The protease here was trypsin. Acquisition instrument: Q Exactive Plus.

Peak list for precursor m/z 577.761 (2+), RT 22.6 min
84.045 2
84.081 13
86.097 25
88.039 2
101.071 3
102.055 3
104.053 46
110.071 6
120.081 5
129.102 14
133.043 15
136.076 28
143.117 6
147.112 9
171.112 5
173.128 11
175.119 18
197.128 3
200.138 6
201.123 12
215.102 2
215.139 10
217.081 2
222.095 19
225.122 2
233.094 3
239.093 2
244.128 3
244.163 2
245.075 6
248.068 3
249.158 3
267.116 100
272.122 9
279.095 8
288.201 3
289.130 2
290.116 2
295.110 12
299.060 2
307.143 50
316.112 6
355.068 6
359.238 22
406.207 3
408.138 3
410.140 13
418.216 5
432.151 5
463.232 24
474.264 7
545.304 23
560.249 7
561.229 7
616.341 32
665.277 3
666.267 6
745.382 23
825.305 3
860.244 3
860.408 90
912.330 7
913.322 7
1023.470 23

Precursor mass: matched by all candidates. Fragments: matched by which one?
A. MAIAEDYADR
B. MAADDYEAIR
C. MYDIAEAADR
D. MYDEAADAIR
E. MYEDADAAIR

Chosen: D (MYDEAADAIR). Matched b and y ion counts: 2 for A, 4 for B, 6 for C, 11 for D and 8 for E.

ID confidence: almost certain, 99%
Identified fragments:
84.045 → imm(E-H2O)
86.097 → imm(L/I)
88.039 → imm(D)
102.055 → imm(E)
104.053 → imm(M)
136.076 → imm(Y)
175.119 → y_1+
217.081 → int DE-CO
245.075 → int DE
267.116 → a_2+
272.122 → int EAA
279.095 → int YD
288.201 → y_2+
295.110 → b_2+
316.112 → int DEA
359.238 → y_3+
408.138 → int YDE
410.140 → b_3+
474.264 → y_4+
545.304 → y_5+
616.341 → y_6+
745.382 → y_7+
860.408 → y_8+
1023.470 → y_9+